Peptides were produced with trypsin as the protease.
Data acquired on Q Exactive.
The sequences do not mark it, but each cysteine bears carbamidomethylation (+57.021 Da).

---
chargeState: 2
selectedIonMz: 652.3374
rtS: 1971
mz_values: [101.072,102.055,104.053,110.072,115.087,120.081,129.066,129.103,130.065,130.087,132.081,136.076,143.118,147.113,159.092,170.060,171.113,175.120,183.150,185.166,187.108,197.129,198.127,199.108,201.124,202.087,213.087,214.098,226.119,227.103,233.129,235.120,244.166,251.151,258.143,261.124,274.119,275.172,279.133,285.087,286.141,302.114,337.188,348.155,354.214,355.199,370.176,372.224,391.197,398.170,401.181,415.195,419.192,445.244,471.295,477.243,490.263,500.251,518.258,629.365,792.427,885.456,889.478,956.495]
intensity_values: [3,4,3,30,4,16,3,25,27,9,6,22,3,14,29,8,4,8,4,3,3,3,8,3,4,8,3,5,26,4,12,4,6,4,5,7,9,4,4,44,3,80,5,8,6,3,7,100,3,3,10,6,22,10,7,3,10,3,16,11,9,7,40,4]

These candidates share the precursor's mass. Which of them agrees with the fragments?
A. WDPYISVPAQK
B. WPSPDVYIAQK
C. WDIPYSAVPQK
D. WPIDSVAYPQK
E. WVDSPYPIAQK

Answer: C, WDIPYSAVPQK. Compare the matched b and y ions: 4 for A, 2 for B, 10 for C, 4 for D and 3 for E.

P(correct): 99%
Interpreted peaks: 101.072 is immonium Q, 129.103 is y1-H2O, 130.087 is y1-NH3, 136.076 is immonium Y, 143.118 is internal-AV-CO, 147.113 is y1, 159.092 is immonium W, 171.113 is internal-AV, 197.129 is internal-VP, 226.119 is internal-PQ, 233.129 is internal-PY-CO, 258.143 is y2-NH3, 261.124 is internal-PY, 274.119 is a2, 275.172 is y2, 302.114 is b2, 348.155 is internal-PYS, 354.214 is y3-H2O, 355.199 is y3-NH3, 372.224 is y3, 415.195 is b3, 419.192 is internal-PYSA, 445.244 is y8 2+, 471.295 is y4, 518.258 is internal-PYSAV, 629.365 is y6, 792.427 is y7, 889.478 is y8